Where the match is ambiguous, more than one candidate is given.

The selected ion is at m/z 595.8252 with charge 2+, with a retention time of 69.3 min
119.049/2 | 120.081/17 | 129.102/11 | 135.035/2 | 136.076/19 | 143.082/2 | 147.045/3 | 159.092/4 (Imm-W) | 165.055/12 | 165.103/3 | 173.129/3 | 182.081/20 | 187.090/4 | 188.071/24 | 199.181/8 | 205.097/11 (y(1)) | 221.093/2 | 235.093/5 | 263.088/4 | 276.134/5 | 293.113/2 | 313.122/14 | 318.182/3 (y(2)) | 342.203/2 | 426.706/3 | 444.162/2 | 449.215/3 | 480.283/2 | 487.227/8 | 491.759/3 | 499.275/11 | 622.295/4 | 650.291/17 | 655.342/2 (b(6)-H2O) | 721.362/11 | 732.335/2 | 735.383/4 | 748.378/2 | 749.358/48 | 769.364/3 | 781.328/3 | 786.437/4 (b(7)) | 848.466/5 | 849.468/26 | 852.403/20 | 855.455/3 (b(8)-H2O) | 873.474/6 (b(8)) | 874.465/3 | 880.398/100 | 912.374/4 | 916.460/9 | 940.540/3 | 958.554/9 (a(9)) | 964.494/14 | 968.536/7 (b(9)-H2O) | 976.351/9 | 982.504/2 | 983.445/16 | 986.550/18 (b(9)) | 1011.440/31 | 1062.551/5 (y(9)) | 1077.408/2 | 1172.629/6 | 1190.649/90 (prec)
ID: KSAEKEISLW, probability 90%
Modified residues: none; Calculated monoisotopic mass: 1189.6343 Da; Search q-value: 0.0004; From protein: Nucleoside diphosphate kinase B (NME2, P22392); Taxon: Homo sapiens; Residues whose order the peaks leave open: S2-I7
Further peaks fit a co-eluting peptide: TRNDYVMMY [z=2] - y(1) 182.08, y(2) 313.12, y(3) 444.16, b(4) 487.23, b(5) 650.29, b(6) 749.36, b(7) 880.40, b(8) 1011.44

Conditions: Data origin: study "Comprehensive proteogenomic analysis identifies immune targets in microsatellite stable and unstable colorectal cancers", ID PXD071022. The biological source of the sample is Homo sapiens. Sample conditions: material: primary tumor tissue (colon); clinical group: colorectal adenocarcinoma; extract: HLA class I peptides (W6/32 immunoprecipitation). The peptides went into the measurement without being digested by a protease. MS used: Orbitrap Ascend.